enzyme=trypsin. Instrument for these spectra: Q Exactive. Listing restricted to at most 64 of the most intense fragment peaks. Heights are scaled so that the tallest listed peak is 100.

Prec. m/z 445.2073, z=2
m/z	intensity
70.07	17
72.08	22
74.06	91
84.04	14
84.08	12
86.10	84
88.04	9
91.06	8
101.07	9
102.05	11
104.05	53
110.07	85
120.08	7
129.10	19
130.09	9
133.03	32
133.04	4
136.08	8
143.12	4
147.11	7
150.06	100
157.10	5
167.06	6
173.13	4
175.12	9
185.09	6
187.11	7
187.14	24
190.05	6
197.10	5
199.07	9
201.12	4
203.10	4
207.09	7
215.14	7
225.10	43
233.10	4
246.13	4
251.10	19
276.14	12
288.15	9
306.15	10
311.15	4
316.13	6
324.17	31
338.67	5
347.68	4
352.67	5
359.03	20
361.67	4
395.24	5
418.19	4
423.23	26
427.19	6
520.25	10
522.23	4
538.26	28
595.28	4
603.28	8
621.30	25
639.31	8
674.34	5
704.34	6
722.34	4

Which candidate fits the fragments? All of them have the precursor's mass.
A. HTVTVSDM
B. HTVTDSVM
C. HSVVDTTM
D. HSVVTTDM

C, sequence HSVVDTTM.

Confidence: 99%
Peak identities:
- y1+, 150.06
- imm T, 74.06
- imm H, 110.07
- imm M, 104.05
- b2+, 225.10
- b3+, 324.17
- b5+, 538.26
- b4+, 423.23
- b6-H2O+, 621.30
- imm V, 72.08
- y2+, 251.10
- b5-H2O+, 520.25
- b3-H2O+, 306.15
- imm D, 88.04
- b6+, 639.31
- internal SV, 187.11
- b2-H2O+, 207.09
- internal TT-H2O, 185.09
- a4+, 395.24
- a2+, 197.10
- b7-H2O++, 361.67
- b7-H2O+, 722.34
- y2-H2O+, 233.10
- b6-H2O++, 311.15
- internal TT, 203.10